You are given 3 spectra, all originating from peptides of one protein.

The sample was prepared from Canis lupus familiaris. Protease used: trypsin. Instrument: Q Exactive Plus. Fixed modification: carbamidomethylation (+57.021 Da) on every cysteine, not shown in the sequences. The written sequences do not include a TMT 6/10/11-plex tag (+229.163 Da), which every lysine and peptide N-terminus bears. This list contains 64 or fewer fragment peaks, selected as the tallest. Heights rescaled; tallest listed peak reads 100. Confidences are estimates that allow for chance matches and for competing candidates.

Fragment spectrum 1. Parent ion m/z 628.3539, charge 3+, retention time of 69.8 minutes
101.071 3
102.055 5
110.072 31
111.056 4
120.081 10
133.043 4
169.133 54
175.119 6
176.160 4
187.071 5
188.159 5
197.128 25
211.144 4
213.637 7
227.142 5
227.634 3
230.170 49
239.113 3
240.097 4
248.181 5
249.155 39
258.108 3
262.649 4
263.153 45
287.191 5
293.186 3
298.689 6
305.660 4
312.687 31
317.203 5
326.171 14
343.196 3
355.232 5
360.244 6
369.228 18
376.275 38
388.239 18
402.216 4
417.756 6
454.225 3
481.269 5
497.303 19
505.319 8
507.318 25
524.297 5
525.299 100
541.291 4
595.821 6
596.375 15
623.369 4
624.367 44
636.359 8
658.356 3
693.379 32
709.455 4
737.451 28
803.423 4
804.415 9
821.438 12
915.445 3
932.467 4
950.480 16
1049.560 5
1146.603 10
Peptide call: GTHVLPVEQGEMK, 99%
Ion assignments:
- 376.28: y(1)
- 507.32: y(2)
- 636.36: y(3)
- 693.38: y(4)
- 821.44: y(5)
- 950.48: y(6)
- 1146.60: y(8)
- 287.19: b(1)
- 388.24: b(2)
- 525.30: b(3)
- 263.15: b(3)++
- 624.37: b(4)
- 312.69: b(4)++
- 737.45: b(5)
- 369.23: b(5)++
- 417.76: b(6)++
- 803.42: y(5)-H2O
- 804.42: y(5)-NH3
- 402.22: y(5)-H2O++
- 932.47: y(6)-H2O
- 360.24: a(2)
- 497.30: a(3)
- 596.38: a(4)
- 709.46: a(5)
- 169.13: internal PV-CO
- 187.07: internal GE
- 197.13: internal PV
- 211.14: internal LP
- 239.11: internal TH
- 240.10: internal EQ-H2O
- 258.11: internal EQ
- 326.17: internal PVE
- 101.07: imm(Q)
- 102.06: imm(E)
- 110.07: imm(H)
- 230.17: whole tag

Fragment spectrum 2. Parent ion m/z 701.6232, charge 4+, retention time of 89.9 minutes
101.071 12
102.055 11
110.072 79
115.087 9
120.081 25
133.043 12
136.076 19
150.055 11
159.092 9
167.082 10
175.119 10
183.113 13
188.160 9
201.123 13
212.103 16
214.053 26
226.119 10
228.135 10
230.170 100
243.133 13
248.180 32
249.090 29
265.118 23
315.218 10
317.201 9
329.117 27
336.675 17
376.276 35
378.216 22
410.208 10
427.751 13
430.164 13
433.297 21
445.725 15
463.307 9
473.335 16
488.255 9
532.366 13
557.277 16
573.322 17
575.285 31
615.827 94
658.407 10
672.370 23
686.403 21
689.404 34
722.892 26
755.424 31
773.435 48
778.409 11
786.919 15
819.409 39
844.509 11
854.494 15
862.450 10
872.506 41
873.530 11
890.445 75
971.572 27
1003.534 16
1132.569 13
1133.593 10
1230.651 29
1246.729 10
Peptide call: EESPFALEVQTLPQTCDRPK, 99%
Ion assignments:
- 376.28: y(1)
- 315.22: y(3)++
- 1133.59: y(7)
- 1230.65: y(8)
- 615.83: y(8)++
- 672.37: y(9)++
- 722.89: y(10)++
- 786.92: y(11)++
- 488.26: b(2)
- 575.29: b(3)
- 819.41: b(5)
- 890.45: b(6)
- 1003.53: b(7)
- 1132.57: b(8)
- 778.41: y(11)-NH3++
- 557.28: b(3)-H2O
- 862.45: a(6)
- 101.07: imm(Q)
- 102.06: imm(E)
- 120.08: imm(F)
- 133.04: imm(C(cam))
- 230.17: whole tag

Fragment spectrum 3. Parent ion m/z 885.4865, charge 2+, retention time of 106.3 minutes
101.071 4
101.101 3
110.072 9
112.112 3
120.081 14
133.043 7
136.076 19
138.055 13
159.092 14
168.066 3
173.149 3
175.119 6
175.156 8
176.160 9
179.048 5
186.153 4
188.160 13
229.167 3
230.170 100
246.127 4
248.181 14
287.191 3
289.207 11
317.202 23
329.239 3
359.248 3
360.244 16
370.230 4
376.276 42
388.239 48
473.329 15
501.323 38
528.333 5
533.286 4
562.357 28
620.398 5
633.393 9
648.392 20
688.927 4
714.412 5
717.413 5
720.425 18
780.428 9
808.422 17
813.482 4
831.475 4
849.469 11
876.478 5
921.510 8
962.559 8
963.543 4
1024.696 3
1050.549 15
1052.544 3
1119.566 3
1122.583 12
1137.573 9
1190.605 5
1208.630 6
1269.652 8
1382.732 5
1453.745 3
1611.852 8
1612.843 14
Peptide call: SALFCLESAWK, 99%
Ion assignments:
- 376.28: y(1)
- 562.36: y(2)
- 633.39: y(3)
- 720.43: y(4)
- 849.47: y(5)
- 962.56: y(6)
- 1122.58: y(7)
- 1269.65: y(8)
- 1382.73: y(9)
- 317.20: b(1)
- 388.24: b(2)
- 501.32: b(3)
- 648.39: b(4)
- 808.42: b(5)
- 921.51: b(6)
- 1050.55: b(7)
- 1137.57: b(8)
- 359.25: y(1)-NH3
- 370.23: b(2)-H2O
- 1119.57: b(8)-H2O
- 1190.61: b(9)-H2O
- 289.21: a(1)
- 360.24: a(2)
- 473.33: a(3)
- 620.40: a(4)
- 780.43: a(5)
- 876.48: parent-H2O++
- 120.08: imm(F)
- 133.04: imm(C(cam))
- 159.09: imm(W)
- 230.17: whole tag

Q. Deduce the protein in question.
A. Alpha-2-macroglobulin (A2M, A0A8C0PDB0).

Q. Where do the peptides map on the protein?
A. GTHVLPVEQGEMK (509-521), SALFCLESAWK (1124-1134), EESPFALEVQTLPQTCDRPK (1338-1357).

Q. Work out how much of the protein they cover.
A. The peptides cover 44 of the 1475 residues, i.e. 3%.